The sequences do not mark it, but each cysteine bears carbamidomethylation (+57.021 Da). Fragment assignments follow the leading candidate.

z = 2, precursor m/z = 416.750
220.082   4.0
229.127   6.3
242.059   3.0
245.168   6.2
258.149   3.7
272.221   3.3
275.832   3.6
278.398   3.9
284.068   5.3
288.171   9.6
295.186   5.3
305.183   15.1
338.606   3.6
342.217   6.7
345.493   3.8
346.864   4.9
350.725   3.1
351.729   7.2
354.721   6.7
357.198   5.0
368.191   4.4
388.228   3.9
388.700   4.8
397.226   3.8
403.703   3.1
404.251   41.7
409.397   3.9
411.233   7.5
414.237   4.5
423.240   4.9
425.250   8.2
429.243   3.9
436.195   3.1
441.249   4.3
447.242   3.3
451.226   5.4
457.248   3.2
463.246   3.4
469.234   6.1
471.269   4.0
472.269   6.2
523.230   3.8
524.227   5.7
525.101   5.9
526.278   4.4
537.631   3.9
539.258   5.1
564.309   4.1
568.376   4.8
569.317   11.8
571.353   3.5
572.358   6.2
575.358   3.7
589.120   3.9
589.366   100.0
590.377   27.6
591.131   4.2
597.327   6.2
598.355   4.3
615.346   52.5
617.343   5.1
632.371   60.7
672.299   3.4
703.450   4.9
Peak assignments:
305.183 → y3 +GTK
404.251 → y4 +V
575.358 → y5 +K(carb)
632.371 → y6 +G
258.149 → b3 +SLG
429.243 → b4 +K(carb)
615.346 → y6-NH3
411.233 → b4-H2O
342.217 → int(LGK(carb))
Hits:
1) SLGK(carb)VGTK	60%
2) (carb)-SLGKVGTK	30%
Localization is not certain.

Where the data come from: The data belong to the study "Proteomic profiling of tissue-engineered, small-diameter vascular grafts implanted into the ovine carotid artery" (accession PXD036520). Taxon: Ovis aries. The protease here was trypsin. Data were collected on timsTOF Pro.